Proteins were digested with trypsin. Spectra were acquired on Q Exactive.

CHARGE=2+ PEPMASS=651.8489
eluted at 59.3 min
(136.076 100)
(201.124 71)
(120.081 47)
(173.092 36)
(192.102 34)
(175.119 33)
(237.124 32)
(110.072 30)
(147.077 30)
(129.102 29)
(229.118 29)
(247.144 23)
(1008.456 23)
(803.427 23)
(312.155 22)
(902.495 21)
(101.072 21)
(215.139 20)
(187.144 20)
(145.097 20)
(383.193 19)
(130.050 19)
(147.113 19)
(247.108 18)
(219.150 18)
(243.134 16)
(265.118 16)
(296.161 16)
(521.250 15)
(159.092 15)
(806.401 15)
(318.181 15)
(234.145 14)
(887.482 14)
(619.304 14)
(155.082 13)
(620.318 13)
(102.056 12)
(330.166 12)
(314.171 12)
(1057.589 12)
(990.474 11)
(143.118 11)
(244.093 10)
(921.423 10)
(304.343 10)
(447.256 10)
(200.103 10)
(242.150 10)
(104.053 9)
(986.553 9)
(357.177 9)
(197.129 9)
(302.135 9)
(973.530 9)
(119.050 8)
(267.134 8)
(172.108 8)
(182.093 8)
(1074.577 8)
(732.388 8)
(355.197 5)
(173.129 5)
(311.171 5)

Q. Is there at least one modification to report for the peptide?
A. No modification to report.

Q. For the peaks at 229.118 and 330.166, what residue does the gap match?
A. They sit 101.048 apart, and that matches threonine (T) (residue mass 101.048).

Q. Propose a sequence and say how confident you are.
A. DLTAVNELNVSK (99%)

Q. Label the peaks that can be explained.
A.
102.056 Imm-E
129.102 y1-H2O
147.113 y1
201.124 a2
229.118 b2
234.145 y2
312.155 b3-H2O
330.166 b3
357.177 internal NEL
383.193 b4-H2O
447.256 y4
803.427 y7
902.495 y8
973.530 y9
1074.577 y10